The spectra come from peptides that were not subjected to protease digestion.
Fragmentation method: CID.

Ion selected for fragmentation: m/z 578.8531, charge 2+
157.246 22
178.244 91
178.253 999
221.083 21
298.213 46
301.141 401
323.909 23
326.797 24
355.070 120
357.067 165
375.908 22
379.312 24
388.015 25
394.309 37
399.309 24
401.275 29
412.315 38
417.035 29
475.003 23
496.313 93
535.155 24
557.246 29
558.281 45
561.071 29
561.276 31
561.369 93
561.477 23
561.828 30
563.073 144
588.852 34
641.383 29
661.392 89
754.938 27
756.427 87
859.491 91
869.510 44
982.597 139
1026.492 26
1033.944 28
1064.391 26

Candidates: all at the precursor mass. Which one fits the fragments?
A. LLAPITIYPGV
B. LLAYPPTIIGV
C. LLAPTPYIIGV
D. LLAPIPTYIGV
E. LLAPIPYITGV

LLAPTPYIIGV, option C.

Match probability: 0.99
Peak identities: 298.213 b3, 401.275 y4, 496.313 b5, 661.392 y6, 756.427 b7, 859.491 y8, 869.510 b8, 982.597 b9